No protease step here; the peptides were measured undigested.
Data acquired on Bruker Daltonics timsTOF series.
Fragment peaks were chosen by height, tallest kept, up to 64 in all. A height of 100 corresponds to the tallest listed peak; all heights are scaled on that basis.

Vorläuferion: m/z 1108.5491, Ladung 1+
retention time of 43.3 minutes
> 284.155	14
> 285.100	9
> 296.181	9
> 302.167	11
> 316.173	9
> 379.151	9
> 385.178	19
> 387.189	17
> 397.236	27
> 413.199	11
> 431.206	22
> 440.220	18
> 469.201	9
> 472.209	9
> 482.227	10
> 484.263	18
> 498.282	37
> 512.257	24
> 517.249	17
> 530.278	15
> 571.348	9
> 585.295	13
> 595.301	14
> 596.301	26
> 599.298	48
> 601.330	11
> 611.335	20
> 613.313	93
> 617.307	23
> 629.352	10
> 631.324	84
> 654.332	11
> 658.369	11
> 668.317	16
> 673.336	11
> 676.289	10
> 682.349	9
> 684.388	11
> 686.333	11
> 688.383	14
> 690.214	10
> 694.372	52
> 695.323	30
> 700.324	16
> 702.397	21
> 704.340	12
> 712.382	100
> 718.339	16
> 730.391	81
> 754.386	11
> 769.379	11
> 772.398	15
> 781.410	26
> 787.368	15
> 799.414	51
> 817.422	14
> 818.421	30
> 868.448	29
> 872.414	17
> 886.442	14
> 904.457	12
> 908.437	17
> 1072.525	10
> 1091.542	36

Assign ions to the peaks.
[(379.151, "y3"), (908.437, "y8"), (302.167, "b3"), (631.324, "b6"), (730.391, "b7"), (817.422, "b8"), (904.457, "b9"), (676.289, "y6-H2O"), (498.282, "b5-H2O"), (613.313, "b6-H2O"), (712.382, "b7-H2O"), (799.414, "b8-H2O"), (886.442, "b9-H2O"), (702.397, "a7"), (431.206, "internal TITD")]

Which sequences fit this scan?
TVTITDVSSW (prob. 0.99)

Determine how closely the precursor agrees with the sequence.
Compared with the calculated m/z (1108.5521), the error amounts to -2.7 ppm.